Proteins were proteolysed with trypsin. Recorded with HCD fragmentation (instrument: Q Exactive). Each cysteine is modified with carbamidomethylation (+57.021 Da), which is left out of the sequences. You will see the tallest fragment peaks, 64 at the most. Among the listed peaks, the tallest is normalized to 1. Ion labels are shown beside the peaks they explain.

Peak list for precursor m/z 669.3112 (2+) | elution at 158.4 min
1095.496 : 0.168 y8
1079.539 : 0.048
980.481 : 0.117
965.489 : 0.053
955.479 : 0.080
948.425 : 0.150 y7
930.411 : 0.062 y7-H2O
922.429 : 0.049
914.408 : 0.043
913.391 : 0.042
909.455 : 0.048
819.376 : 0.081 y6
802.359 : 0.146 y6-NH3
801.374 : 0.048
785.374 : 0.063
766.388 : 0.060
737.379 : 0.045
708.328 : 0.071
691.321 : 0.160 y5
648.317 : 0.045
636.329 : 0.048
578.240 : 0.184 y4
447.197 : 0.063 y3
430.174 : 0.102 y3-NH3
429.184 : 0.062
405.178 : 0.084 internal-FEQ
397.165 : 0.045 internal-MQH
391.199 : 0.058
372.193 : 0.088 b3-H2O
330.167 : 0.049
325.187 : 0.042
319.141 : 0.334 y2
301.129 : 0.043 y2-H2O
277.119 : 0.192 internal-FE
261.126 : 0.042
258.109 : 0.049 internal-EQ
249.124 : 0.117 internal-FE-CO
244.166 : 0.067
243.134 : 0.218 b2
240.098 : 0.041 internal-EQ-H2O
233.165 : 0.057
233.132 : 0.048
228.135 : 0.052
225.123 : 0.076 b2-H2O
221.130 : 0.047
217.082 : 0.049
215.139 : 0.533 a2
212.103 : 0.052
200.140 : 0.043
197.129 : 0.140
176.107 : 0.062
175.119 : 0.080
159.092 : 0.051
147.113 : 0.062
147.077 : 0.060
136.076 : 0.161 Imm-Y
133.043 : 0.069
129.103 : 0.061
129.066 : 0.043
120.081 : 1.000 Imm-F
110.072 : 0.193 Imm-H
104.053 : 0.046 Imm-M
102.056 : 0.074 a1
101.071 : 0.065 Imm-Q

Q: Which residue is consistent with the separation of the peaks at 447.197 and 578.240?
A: The residue matching the gap of 131.043 is methionine (M), residue mass 131.040.

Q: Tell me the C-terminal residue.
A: Y, tyrosine.

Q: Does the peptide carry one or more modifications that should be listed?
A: No, none.

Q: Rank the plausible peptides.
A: ELFEQLMQHY (99%)

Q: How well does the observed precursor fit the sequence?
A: The calculated m/z is 669.3134, so the error is -3.2 ppm.

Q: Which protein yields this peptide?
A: Leucine carboxyl methyltransferase 1 (LCMT1, A0A8V0Z6U8, Gallus gallus), residues 301 to 310.